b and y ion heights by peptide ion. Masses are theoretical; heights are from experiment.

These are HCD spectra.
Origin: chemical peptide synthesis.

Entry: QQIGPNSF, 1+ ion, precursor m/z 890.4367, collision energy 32
257.1244, 729 [b2] / 367.1612, 90 [y3] / 370.2085, 210 [b3] / 427.2299, 90 [b4] / 464.2140, 999 [y4] / 521.2354, 839 [y5] / 634.3195, 440 [y6]

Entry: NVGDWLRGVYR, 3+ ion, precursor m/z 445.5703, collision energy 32
136.0737, 40 [imm. Y] / 175.1190, 140 [y1] / 214.1186, 50 [b2] / 325.6903, 50 [y5^2+] / 338.1823, 30 [y2] / 382.2323, 120 [y6^2+] / 475.2720, 430 [y7^2+] / 494.2722, 80 [y4] / 532.7855, 80 [y8^2+] / 561.2961, 999 [y9^2+]
610.8304, 130 [y10^2+]

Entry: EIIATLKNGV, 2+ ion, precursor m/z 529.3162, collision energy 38
118.0863, 143 [y1] / 175.1077, 71 [y2] / 243.1339, 999 [b2] / 289.1506, 119 [y3] / 356.2180, 143 [b3] / 417.2456, 738 [y4] / 530.3297, 285 [y5] / 631.3774, 333 [y6] / 702.4145, 309 [y7] / 815.4985, 71 [y8]

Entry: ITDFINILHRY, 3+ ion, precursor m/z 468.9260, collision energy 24
215.1390, 190 [b2] / 294.6663, 10 [y4^2+] / 330.1660, 10 [b3] / 338.1823, 40 [y2] / 408.2298, 30 [y6^2+] / 464.7718, 70 [y7^2+] / 475.2412, 100 [y3] / 477.2344, 20 [b4] / 538.3060, 140 [y8^2+] / 588.3253, 100 [y4]
595.8195, 839 [y9^2+] / 646.3433, 999 [y10^2+] / 701.4093, 20 [y5] / 704.3614, 30 [b6] / 815.4523, 50 [y6] / 817.4454, 10 [b7]

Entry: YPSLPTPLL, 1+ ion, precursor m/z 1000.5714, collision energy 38
245.1860, 230 [y2] / 261.1234, 320 [b2] / 342.2387, 999 [y3] / 348.1554, 440 [b3] / 443.2864, 140 [y4] / 461.2395, 70 [b4] / 540.3392, 130 [y5]

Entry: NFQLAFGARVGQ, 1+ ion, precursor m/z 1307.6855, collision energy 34
262.1186, 210 [b2] / 390.1772, 999 [b3] / 503.2613, 490 [b4] / 530.3045, 140 [y5] / 574.2984, 410 [b5] / 918.5156, 150 [y9] / 1005.5265, 430 [b9] / 1161.6163, 240 [b11]

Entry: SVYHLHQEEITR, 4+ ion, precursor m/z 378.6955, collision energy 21
175.1190, 87 [y1] / 187.1077, 141 [b2] / 195.1290, 22 [y3^2+] / 244.1186, 11 [b4^2+] / 276.1666, 706 [y2] / 332.1629, 43 [b8^3+] / 369.1901, 43 [b6^2+] / 375.1771, 65 [b9^3+] / 388.2009, 185 [y6^2+] / 389.2507, 369 [y3]
433.2194, 98 [b7^2+] / 442.5581, 999 [y10^3+] / 456.7303, 43 [y7^2+] / 475.5809, 282 [y11^3+] / 487.2299, 22 [b4] / 497.7407, 282 [b8^2+] / 513.2723, 130 [y8^2+] / 518.2933, 141 [y4] / 562.2620, 489 [b9^2+] / 581.8018, 141 [y9^2+]
600.3140, 11 [b5] / 647.3359, 54 [y5] / 663.3335, 43 [y10^2+] / 737.3729, 33 [b6] / 775.3945, 33 [y6] / 912.4534, 11 [y7]

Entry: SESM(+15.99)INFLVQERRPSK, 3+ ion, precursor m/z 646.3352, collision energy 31
147.1128, 40 [y1] / 217.0819, 410 [b2] / 234.1448, 10 [y2] / 304.1139, 90 [b3] / 322.2036, 30 [y5^2+] / 331.1976, 30 [y3] / 450.7541, 30 [y7^2+] / 451.1493, 50 [b4] / 487.2987, 20 [y4] / 500.2883, 50 [y8^2+]
556.8304, 110 [y9^2+] / 630.3646, 250 [y10^2+] / 643.3998, 80 [y5] / 687.3860, 969 [y11^2+] / 743.9281, 999 [y12^2+] / 772.4424, 20 [y6] / 817.4458, 200 [y13^2+] / 860.9618, 679 [y14^2+]

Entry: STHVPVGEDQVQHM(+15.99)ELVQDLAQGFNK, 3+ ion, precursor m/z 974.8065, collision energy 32
147.1128, 20 [y1] / 261.1557, 70 [y2] / 326.1459, 999 [b3] / 408.2242, 50 [y3] / 425.2143, 420 [b4] / 465.2456, 140 [y4] / 593.3042, 60 [y5] / 664.3413, 80 [y6] / 707.8391, 10 [b13^2+] / 777.4254, 90 [y7]
823.4037, 20 [y14^2+] / 892.4523, 50 [y8] / 902.4202, 20 [b16^2+] / 951.9543, 10 [b17^2+] / 1020.5109, 60 [y9] / 1073.4971, 30 [b19^2+] / 1119.5793, 90 [y10] / 1149.5535, 10 [b11] / 1151.5421, 40 [y20^2+] / 1201.0763, 20 [y21^2+]
1232.6633, 30 [y11] / 1249.6027, 270 [y22^2+] / 1277.6121, 10 [b12] / 1299.1368, 30 [y23^2+] / 1361.7059, 30 [y12] / 1508.7413, 10 [y13] / 1645.8003, 20 [y14] / 1773.8589, 10 [y15]

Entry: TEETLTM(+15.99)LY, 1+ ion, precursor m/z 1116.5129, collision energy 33
182.0812, 79 [y1] / 231.0975, 920 [b2] / 295.1652, 225 [y2] / 360.1401, 954 [b3] / 442.2006, 517 [y3] / 461.1878, 999 [b4] / 543.2483, 281 [y4] / 574.2719, 483 [b5] / 675.3196, 561 [b6] / 822.3550, 337 [b7]

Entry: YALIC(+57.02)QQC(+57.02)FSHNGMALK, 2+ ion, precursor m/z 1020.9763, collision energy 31
147.1128, 190 [y1] / 235.1077, 949 [b2] / 260.1969, 170 [y2] / 331.2340, 160 [y3] / 348.1918, 999 [b3] / 461.2758, 130 [b4] / 519.2960, 150 [y5] / 621.3065, 60 [b5] / 633.3389, 230 [y6] / 770.3978, 180 [y7]
790.8420, 390 [y13^2+] / 847.3840, 230 [y14^2+] / 857.4298, 270 [y8] / 903.9260, 270 [y15^2+] / 939.4446, 130 [y16^2+] / 1004.4982, 190 [y9] / 1164.5288, 410 [y10] / 1292.5874, 240 [y11] / 1420.6460, 140 [y12] / 1580.6766, 779 [y13]